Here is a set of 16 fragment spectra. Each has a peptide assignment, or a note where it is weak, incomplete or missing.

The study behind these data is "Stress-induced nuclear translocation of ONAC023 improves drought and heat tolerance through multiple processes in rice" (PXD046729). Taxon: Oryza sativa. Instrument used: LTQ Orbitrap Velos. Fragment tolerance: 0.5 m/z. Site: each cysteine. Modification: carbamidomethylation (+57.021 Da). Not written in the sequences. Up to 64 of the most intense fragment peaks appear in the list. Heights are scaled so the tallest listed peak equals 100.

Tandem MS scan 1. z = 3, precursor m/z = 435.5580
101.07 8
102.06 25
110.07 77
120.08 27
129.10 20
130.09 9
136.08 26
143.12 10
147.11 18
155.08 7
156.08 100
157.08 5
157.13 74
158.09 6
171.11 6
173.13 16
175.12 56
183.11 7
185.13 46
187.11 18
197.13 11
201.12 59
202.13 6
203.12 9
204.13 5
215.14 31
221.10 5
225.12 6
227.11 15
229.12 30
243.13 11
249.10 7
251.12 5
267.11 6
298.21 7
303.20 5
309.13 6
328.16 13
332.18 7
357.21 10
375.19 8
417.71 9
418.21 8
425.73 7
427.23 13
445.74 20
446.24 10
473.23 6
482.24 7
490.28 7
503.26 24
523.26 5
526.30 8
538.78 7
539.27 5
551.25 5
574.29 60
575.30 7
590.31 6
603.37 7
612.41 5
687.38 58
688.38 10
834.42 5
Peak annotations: no ion series assigned
Rank 1: unknown

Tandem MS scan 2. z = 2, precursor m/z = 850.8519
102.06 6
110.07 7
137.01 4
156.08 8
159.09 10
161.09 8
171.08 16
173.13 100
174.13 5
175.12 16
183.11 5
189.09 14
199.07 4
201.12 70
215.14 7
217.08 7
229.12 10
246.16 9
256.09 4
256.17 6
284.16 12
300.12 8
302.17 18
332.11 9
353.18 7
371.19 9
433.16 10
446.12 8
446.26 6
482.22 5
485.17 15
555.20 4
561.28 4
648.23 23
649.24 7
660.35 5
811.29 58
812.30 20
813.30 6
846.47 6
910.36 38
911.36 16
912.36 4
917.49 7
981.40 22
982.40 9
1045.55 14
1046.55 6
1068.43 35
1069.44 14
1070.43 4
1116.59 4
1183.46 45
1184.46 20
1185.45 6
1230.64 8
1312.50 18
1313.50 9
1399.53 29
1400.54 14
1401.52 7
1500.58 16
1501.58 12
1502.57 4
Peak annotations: no ion series assigned
Rank 1: none found

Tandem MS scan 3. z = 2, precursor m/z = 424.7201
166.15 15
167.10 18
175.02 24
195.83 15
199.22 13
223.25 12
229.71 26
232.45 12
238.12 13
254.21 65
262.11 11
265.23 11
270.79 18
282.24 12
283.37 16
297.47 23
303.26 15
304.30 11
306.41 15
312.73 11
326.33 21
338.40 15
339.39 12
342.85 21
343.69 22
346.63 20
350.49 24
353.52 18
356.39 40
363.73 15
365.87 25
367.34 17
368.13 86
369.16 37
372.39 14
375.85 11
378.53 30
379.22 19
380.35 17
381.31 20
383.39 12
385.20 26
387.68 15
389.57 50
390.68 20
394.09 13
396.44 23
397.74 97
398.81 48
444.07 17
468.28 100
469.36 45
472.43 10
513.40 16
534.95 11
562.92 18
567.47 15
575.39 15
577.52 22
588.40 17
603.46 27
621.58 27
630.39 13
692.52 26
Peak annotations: no ion series assigned
Rank 1: unassigned

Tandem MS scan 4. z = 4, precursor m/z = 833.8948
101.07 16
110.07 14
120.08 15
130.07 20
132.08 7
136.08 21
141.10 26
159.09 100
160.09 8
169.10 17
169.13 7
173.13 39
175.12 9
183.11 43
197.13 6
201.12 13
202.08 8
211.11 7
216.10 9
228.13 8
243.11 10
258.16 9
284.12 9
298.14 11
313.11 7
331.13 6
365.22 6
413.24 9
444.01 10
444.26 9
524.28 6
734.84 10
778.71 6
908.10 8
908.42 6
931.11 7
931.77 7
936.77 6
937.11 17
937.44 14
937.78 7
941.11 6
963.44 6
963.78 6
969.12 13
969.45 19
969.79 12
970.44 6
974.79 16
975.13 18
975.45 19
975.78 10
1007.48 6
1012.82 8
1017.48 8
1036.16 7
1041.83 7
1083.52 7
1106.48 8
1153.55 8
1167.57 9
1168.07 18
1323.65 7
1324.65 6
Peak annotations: no ion series assigned
Rank 1: no reliable match

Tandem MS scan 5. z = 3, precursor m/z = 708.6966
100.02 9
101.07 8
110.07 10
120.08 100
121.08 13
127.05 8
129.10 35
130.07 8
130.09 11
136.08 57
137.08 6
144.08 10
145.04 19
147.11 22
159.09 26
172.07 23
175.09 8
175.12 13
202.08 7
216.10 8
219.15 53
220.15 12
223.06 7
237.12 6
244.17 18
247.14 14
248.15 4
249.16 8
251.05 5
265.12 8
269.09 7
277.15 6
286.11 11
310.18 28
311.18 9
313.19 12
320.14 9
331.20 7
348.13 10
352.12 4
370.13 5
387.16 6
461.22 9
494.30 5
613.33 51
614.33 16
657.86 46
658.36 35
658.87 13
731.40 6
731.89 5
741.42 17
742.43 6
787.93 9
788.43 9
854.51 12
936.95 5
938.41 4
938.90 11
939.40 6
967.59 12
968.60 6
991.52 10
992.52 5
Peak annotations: y1 175.12, y6 741.42, y7 854.51, y8 967.59, y15(2+) 936.95, b2 251.05, b3-H3PO4 320.14, b4-H3PO4(2+) 244.17, a2 223.06, imm H 110.07, y6 iso1 742.43, y8 iso1 968.60
Rank 1: HIS[Phospho]S[Phospho]VIDEDLLILNILR at M+1, confident, 99%

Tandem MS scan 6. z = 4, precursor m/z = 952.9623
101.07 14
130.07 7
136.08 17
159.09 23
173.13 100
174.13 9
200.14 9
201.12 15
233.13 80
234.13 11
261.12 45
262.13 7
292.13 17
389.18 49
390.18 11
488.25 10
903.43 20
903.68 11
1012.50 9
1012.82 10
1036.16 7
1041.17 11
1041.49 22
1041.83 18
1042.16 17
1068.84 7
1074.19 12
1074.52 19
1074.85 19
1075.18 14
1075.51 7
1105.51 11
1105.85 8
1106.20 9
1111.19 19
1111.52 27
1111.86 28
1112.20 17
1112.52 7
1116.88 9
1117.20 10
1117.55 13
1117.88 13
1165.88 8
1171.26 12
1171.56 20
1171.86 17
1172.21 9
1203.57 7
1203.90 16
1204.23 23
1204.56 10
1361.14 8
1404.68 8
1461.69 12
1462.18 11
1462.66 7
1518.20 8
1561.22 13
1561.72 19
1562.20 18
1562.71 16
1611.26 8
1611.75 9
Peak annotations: no ion series assigned
Rank 1: no peptide assigned

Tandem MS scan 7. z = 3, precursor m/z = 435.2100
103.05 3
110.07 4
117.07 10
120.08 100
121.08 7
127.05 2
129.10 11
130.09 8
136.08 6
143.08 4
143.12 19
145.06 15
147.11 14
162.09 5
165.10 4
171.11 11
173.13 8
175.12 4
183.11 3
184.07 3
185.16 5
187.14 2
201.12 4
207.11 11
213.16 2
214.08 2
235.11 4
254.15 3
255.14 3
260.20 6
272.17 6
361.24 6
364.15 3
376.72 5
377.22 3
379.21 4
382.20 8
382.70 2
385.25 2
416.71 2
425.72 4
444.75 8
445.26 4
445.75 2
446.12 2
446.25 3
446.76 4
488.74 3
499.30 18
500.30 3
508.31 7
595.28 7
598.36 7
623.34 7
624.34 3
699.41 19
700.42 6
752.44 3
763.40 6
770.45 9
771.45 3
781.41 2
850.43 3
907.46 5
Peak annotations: no ion series assigned
Rank 1: no peptide assigned

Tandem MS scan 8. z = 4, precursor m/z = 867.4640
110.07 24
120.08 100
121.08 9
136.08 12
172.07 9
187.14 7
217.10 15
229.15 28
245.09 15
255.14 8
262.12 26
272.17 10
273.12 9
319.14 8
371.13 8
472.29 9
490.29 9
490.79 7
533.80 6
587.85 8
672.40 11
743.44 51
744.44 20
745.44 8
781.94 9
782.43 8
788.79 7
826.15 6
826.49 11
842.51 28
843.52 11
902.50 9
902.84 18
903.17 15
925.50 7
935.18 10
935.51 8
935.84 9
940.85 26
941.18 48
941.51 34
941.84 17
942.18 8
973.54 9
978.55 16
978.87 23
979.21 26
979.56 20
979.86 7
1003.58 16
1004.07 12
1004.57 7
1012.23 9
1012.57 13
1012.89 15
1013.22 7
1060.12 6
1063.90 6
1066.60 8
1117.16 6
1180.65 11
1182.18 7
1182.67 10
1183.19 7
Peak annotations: no ion series assigned
Rank 1: unassigned

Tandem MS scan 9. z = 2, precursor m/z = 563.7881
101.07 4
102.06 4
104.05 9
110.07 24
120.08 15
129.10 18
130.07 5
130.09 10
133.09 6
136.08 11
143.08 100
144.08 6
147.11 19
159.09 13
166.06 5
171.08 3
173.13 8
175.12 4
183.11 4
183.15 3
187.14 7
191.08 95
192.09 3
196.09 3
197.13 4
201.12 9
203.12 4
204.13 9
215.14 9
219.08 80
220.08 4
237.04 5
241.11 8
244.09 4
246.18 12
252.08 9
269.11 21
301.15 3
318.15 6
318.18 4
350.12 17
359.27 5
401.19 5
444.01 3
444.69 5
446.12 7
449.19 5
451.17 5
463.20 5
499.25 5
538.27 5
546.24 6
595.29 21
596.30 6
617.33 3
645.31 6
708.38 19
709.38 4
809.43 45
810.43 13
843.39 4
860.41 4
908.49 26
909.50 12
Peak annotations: no ion series assigned
Rank 1: not identified

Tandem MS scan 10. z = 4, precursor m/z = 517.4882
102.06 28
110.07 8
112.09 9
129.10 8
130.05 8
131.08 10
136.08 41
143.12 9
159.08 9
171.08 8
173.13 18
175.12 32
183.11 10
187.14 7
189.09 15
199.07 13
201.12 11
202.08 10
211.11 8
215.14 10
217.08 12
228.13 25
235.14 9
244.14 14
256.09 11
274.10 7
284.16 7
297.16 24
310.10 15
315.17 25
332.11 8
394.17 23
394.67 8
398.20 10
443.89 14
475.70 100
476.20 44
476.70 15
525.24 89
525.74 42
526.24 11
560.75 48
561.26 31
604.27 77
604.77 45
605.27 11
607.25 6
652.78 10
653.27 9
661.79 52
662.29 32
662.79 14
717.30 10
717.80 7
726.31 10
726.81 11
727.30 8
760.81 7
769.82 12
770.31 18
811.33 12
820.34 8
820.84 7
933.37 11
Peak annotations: no ion series assigned
Rank 1: unidentified

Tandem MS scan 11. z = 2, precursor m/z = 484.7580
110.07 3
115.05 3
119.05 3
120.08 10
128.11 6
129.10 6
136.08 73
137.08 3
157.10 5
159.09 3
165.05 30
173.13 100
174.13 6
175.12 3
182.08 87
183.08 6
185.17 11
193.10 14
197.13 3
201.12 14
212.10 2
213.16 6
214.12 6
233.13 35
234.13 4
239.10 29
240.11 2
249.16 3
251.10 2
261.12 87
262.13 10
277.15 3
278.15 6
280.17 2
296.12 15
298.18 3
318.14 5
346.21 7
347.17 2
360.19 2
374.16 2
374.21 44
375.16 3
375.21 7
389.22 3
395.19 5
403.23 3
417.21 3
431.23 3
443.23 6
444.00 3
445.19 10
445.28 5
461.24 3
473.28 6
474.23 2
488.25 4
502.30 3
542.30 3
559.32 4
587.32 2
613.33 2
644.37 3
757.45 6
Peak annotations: no ion series assigned
Rank 1: no peptide assigned

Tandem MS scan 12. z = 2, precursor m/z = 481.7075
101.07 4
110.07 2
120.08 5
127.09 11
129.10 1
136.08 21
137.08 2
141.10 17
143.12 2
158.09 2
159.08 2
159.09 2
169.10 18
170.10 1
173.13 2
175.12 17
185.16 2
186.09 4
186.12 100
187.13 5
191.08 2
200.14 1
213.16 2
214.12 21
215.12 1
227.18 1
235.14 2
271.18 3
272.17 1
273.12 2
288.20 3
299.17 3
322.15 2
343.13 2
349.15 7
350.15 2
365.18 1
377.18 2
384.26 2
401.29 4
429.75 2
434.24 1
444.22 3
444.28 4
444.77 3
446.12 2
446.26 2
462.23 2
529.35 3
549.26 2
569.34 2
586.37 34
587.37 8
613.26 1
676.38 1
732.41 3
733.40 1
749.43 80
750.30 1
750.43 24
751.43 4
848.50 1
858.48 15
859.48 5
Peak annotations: no ion series assigned
Rank 1: no peptide assigned

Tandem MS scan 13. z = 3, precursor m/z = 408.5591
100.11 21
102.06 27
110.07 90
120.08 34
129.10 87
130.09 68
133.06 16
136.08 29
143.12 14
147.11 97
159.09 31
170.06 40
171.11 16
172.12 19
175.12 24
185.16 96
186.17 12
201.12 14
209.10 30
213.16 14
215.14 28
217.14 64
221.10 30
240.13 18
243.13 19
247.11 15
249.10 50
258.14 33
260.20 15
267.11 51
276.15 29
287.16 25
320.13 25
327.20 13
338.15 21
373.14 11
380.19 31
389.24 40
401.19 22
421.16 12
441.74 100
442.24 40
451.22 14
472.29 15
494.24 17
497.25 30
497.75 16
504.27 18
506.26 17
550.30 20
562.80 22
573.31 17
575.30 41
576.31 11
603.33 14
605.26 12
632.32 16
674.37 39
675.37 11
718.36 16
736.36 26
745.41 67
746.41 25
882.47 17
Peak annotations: y1 147.11, y2 260.20, y3 389.24, y4 632.32, y5 745.41, y5(2+) 373.14, y6 882.47, y6(2+) 441.74, y1-H2O 129.10, y2-NH3 243.13, imm H 110.07, y5 iso1 746.41
Rank 1: ILIHLY[Phospho]ELK at M+2, confident, 99%

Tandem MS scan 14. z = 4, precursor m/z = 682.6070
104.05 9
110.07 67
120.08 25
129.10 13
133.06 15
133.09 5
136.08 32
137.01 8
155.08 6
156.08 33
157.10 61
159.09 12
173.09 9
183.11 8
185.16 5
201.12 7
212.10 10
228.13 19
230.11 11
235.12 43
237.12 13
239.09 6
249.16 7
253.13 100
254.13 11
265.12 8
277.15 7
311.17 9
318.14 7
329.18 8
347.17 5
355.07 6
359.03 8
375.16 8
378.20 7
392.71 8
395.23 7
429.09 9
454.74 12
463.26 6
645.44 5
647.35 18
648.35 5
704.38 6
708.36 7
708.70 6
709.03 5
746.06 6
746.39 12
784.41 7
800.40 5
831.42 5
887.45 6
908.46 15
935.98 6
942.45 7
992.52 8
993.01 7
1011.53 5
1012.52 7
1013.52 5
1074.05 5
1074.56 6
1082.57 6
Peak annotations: no ion series assigned
Rank 1: none found

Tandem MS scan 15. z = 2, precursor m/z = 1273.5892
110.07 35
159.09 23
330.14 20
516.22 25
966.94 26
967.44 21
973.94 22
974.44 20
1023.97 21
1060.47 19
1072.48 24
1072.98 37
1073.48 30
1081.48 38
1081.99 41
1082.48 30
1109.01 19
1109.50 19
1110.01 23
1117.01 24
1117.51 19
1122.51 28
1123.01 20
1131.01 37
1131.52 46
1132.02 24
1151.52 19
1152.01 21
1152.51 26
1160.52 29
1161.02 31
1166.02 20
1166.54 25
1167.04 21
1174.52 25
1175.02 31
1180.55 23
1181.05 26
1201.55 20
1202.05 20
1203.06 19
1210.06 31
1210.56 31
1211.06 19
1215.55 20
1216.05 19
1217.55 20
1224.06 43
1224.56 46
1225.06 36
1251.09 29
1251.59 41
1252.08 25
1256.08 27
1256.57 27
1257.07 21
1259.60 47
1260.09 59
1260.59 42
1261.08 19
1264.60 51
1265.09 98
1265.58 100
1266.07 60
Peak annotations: no ion series assigned
Rank 1: no reliable match

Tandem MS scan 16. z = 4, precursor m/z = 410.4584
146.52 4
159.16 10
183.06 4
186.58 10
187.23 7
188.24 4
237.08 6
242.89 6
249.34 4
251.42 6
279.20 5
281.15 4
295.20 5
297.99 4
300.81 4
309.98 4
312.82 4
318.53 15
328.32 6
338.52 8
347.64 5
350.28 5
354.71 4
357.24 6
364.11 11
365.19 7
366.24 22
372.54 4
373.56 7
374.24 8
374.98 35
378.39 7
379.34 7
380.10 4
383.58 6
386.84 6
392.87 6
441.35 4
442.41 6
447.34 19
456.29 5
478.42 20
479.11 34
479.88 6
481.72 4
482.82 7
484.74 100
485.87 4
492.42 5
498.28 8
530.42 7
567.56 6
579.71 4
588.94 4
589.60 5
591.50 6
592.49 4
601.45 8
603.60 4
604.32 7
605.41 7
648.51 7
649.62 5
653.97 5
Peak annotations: y3 379.34, y4 478.42, y5 591.50, y7(2+) 374.98, b3 366.24, b9-H3PO4(2+) 447.34
Rank 1: S[Phospho]VVNVPDVTGIVTMK, confident, 98%